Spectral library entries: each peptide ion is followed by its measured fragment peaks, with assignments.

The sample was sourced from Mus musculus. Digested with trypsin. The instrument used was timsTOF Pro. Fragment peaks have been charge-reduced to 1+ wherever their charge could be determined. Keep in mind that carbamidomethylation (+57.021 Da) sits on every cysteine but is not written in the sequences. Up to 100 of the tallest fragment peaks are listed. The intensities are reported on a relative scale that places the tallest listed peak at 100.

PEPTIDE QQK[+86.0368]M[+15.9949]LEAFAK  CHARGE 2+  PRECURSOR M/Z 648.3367
223.090,"4"
301.155,"3"
365.224,"7" <y3>
400.829,"3"
408.223,"4"
433.242,"3"
436.219,"4"
436.254,"12" <y4>
454.237,"8" <b3-17>
471.259,"2" <b3>
501.194,"4"
519.228,"4"
520.286,"4" <y8^2>
539.767,"5" <b8^2>
543.307,"5"
548.293,"2"
555.912,"2"
565.296,"8" <y5>
584.303,"5" <y9^2>
590.326,"4"
616.836,"4"
618.288,"3" <b4>
631.315,"10"
640.827,"19"
678.315,"3"
678.379,"7" <y6>
678.399,"3"
714.341,"4" <b5-17>
716.361,"2"
722.233,"2"
731.389,"2" <b5>
753.397,"3"
760.383,"3"
761.431,"5"
779.413,"3"
825.426,"7" <y7>
826.419,"15"
832.418,"3"
842.415,"2" <b6-18>
843.387,"3" <b6-17>
850.432,"5"
852.458,"3"
890.457,"4"
897.430,"3"
914.433,"7" <b7-17>
964.447,"2"
976.548,"5"
1017.501,"2"
1021.535,"7" <y8-18>
1039.553,"13" <y8>
1042.556,"3"
1061.530,"4"
1069.535,"2"
1079.541,"4"
1131.557,"4" <b9-18>
1133.571,"2"
1149.580,"5" <b9>
1169.566,"3"
1197.624,"13"
1213.653,"33"
1243.606,"5"
1277.655,"100"
1295.669,"94" <precursor>
Assignment confidence: 90%